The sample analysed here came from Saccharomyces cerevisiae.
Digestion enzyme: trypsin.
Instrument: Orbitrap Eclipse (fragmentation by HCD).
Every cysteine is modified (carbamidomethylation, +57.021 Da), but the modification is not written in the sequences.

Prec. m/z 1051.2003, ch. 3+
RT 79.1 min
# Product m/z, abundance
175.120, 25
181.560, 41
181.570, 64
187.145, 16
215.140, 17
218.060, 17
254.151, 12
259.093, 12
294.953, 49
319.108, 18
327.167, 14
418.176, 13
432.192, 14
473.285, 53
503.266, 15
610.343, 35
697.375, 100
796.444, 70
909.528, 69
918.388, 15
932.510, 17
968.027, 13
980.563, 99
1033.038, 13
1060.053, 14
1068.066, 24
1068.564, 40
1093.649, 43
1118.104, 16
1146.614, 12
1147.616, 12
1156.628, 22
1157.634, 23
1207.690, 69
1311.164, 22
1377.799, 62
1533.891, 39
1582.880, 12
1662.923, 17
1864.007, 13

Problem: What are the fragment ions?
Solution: 175.120 [y1], 187.145 [a2], 215.140 [b2], 218.060 [int. GC], 254.151 [b3-H2O], 259.093 [int. EE], 319.108 [int. TGC], 418.176 [int. TGCV], 432.192 [b4], 473.285 [y5], 610.343 [y6], 697.375 [y7], 796.444 [y8], 909.528 [y9], 918.388 [b8], 932.510 [y18^2], 968.027 [y19^2], 980.563 [y10], 1068.066 [y21^2], 1068.564 [y21^2 iso1], 1093.649 [y11], 1207.690 [y12], 1311.164 [y25^2], 1377.799 [y13], 1533.891 [y15], 1662.923 [y16], 1864.007 [y18]

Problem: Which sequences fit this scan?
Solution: LTGCVEEEVAEASNEGVK[+42.0106]NLALVSHGGAIR (very strong, 99%)

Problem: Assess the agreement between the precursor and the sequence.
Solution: With a calculated m/z of 1051.1945, the error comes to +5.6 ppm.

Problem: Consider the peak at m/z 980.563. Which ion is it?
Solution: m/z 980.563, ion y10, the last 10 residues (ALVSHGGAIR), charge 1+.

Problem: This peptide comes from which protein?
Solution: Broad-specificity phosphatase YOR283W (YOR283W, Q12040), residues 142 to 171.